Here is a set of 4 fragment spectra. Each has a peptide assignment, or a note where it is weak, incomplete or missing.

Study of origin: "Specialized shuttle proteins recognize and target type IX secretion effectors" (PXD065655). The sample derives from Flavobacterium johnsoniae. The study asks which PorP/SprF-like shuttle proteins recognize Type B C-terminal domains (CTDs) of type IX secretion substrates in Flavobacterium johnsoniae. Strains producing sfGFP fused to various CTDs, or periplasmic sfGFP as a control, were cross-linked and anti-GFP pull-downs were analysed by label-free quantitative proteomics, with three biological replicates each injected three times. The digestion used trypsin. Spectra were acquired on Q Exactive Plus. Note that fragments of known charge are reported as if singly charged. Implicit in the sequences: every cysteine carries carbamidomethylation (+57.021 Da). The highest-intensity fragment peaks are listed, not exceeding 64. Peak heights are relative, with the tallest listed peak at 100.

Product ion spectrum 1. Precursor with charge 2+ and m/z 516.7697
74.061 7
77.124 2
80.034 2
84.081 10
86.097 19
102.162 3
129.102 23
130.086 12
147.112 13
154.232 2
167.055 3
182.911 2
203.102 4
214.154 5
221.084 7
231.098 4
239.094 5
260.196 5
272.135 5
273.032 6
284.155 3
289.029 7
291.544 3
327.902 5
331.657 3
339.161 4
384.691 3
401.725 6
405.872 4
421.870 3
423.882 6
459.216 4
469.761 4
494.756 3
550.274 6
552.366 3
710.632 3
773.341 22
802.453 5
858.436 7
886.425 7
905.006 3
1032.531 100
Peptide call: TEEREQIK [long shot]
Labelled peaks: 147.112 [y1]; 260.196 [y2]; 401.725 [y6++]; 231.098 [b2]; 773.341 [b6]; 886.425 [b7]; 129.102 [y1-H2O]; 130.086 [y1-NH3]; 74.061 [a1]; 203.102 [a2]; 858.436 [a7]; 1032.531 [precursor]; 84.081 [imm. K-NH3]; 86.097 [imm. L/I]

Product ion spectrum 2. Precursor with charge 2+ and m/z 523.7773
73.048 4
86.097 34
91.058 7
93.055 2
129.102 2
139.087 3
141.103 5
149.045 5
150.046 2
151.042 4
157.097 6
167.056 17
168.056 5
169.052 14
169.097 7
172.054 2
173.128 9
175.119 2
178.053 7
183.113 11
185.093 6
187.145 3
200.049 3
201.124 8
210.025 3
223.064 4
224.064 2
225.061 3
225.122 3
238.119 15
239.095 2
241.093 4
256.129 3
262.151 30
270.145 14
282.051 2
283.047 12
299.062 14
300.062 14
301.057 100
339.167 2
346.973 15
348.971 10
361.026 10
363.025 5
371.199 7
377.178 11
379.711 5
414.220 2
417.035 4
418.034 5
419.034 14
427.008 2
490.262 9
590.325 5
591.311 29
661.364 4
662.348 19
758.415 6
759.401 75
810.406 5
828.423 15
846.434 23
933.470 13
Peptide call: LEQTEIASR [long shot]
Labelled peaks: 175.119 [y1]; 262.151 [y2]; 933.470 [y8]; 371.199 [b3]; 225.122 [b2-H2O]; 86.097 [imm. L/I]

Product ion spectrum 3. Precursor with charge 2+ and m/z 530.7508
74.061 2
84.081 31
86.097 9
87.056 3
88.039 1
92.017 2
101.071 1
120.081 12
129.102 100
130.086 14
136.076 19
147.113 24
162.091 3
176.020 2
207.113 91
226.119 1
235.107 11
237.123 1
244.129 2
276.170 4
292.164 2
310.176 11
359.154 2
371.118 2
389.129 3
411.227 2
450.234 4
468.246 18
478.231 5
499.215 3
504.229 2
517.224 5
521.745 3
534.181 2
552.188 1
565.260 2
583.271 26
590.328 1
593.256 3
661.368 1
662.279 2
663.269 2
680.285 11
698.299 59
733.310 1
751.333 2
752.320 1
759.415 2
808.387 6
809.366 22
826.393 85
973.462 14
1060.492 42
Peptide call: unassigned

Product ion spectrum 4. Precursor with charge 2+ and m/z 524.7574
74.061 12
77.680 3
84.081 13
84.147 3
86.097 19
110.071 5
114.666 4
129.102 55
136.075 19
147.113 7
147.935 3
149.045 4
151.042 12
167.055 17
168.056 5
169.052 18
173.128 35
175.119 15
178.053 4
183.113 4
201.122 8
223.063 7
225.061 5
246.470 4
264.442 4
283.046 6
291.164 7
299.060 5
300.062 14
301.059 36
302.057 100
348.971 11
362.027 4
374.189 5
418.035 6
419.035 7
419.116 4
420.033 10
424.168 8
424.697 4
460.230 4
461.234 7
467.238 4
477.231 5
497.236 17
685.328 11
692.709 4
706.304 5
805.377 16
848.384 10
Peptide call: SLYSHANEK [likely]
Labelled peaks: 147.113 [y1]; 461.234 [y4]; 685.328 [y6]; 848.384 [y7]; 424.697 [y7++]; 201.122 [b2]; 129.102 [y1-H2O]; 183.113 [b2-H2O]; 173.128 [a2]; 84.081 [imm. K-NH3]; 86.097 [imm. L/I]; 110.071 [imm. H]; 136.075 [imm. Y]